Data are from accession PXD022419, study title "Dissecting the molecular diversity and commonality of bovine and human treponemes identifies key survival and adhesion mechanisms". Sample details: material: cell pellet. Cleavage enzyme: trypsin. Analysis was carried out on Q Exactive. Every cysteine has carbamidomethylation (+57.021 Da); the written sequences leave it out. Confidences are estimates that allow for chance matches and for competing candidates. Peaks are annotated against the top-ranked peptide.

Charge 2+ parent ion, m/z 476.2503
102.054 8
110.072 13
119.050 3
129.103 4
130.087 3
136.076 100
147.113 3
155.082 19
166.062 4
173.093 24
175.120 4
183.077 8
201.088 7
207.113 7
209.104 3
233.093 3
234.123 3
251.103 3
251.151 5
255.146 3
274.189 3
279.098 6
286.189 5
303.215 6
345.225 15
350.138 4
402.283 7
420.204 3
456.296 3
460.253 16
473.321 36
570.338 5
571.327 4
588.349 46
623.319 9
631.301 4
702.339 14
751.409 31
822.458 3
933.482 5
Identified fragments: y1 at 147.113 | y2 at 303.215 | y3 at 402.283 | y4 at 473.321 | y5 at 588.349 | y6 at 751.409 | b2 at 201.088 | y1-H2O at 129.103 | y1-NH3 at 130.087 | y2-NH3 at 286.189 | y4-NH3 at 456.296 | y5-H2O at 570.338 | y5-NH3 at 571.327 | b2-H2O at 183.077 | a1 at 102.054 | a2 at 173.093 | int(YD-CO) at 251.103 | int(YD) at 279.098 | int(AYD) at 350.138 | immonium Y at 136.076
Candidates: {"EAYDAVRK": 0.99}
Calculated monoisotopic mass: 950.4821 Da; Share of listed intensity explained: 70%